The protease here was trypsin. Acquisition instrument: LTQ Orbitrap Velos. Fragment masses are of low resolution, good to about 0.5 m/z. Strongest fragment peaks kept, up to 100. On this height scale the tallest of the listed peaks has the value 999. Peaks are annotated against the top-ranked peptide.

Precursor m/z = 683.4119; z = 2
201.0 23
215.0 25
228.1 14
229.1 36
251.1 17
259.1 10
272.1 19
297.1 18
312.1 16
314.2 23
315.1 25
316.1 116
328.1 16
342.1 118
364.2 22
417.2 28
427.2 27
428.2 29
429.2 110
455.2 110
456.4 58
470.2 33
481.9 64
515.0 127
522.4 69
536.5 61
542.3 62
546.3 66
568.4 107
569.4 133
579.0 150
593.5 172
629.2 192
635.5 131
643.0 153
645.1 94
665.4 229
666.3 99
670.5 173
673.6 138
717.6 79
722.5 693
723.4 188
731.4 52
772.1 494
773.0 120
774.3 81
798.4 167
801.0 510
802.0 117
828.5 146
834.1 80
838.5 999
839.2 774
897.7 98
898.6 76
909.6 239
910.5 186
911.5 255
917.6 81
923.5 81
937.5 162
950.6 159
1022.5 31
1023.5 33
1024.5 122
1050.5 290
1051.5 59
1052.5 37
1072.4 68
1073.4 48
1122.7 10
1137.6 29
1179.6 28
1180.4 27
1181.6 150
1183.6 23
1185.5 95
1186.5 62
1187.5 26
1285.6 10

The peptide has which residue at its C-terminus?
Arginine [R].

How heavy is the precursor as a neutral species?
1364.809 Da, from (m/z − 1.00728) × 2.

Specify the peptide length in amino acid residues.
Length: 11 residues.

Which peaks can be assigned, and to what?
316.1 is y2 +MR[Label:13C(6)15N(4)]; 429.2 is y3 +L; 542.3 is y4 +L; 798.4 is y6 +QQ; 911.5 is y7 +L; 1024.5 is y8 +I; 1137.6 is y9 +L; 569.4 is y9(2+); 229.1 is b2 +DL; 342.1 is b3 +L; 455.2 is b4 +I; 568.4 is b5 +L; 937.5 is b8 +QQL; 1050.5 is b9 +L; 1181.6 is b10 +M; 201.0 is a2; 314.2 is a3; 427.2 is a4; 1022.5 is a9; 1051.5 is b9+i

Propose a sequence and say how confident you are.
{"DLLILQQLLMR[Label:13C(6)15N(4)]": "99%"}

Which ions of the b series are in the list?
b2, b3, b4, b5, b8, b9 and b10.

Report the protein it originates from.
Nuclear pore complex protein Nup160 (NUP160, Q12769), residues 733 to 743.

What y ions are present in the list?
y2, y3, y4, y6, y7, y8 and y9.

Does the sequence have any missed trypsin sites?
No missed sites.